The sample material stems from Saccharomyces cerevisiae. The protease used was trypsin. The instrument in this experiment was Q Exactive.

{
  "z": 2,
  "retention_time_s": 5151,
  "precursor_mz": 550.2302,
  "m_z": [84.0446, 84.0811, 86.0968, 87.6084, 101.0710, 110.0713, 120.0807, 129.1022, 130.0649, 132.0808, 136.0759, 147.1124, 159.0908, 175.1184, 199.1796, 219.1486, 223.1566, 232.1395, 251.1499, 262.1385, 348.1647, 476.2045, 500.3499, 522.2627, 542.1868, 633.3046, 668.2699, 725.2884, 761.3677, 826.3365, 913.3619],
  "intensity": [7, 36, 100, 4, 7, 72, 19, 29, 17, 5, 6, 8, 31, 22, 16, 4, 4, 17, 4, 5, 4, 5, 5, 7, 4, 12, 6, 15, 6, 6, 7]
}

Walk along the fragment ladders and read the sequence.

At charge 2+, a precursor m/z of 550.2302 gives a neutral mass of 1098.446 Da.

y ladder, starting at 19.018 for water plus a proton, read from the C-terminus:
y1 147.1124: +128.0946 = K
y2 262.1385: +115.0261 = D
y ion 668.2699: +406.1314 = a gap that this step does not resolve
y ion 725.2884: +57.0185 = G
y ion 826.3365: +101.0481 = T
y ion 913.3619: +87.0254 = S
Gap between the last y ion and the whole peptide (MH+): 186.09 = W

From these steps alone: WSTG[406.1314 Da]DK.

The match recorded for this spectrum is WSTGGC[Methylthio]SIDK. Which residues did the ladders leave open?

GC[Methylthio]SI accounts for the 406.1314 gap (calc. 406.134).
Whole peptide: calculated 1098.447 Da, measured 1098.446.

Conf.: almost certain, 99%
Peak labels: [(84.08, "immonium K-NH3"), (86.10, "immonium L/I"), (129.10, "y1-H2O"), (147.11, "y1"), (159.09, "immonium W"), (262.14, "y2"), (668.27, "y6"), (725.29, "y7"), (826.34, "y8"), (913.36, "y9")]